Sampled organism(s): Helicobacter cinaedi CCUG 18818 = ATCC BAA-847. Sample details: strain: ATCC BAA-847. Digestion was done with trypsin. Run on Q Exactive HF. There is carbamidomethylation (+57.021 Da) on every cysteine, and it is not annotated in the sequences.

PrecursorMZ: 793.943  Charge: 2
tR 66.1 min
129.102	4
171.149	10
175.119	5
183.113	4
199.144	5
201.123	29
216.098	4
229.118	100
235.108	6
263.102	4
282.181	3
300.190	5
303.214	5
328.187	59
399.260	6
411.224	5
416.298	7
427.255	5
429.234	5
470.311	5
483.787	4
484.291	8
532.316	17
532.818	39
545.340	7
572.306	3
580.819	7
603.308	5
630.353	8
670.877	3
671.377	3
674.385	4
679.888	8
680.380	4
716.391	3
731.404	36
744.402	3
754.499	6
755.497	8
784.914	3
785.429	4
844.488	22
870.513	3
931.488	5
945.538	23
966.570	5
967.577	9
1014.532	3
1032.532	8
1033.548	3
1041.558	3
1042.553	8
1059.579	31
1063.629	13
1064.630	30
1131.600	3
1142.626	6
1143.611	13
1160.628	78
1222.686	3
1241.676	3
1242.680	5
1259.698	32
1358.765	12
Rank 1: VEVVTNTLGEEIRK
Estimated confidence: 99%
Molecular formula: C68H119N19O24
Calculated mass: 1585.8675 Da
Explained intensity: 71%
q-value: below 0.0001
Precursor neutral mass: 1585.871 Da
Order taken from the database: R13-K14
Fragment assignments:
129.10 → y1-H2O
171.15 → int(VV-CO)
199.14 → int(VV)
201.12 → a2
216.10 → int(TN)
229.12 → b2
300.19 → a3
303.21 → y2
328.19 → b3
399.26 → a4
416.30 → y3
427.26 → b4
429.23 → int(EVVT)
545.34 → y4
572.31 → y10-NH3^2+
580.82 → y10^2+
630.35 → y11^2+
670.88 → y12-H2O^2+
671.38 → y12-NH3^2+
674.39 → y5
679.89 → y12^2+
731.40 → y6
744.40 → y13^2+
785.43 → parent-NH3^2+
844.49 → y7
945.54 → y8
1059.58 → y9
1142.63 → y10-H2O
1143.61 → y10-NH3
1160.63 → y10
1241.68 → y11-H2O
1242.68 → y11-NH3
1259.70 → y11
1358.77 → y12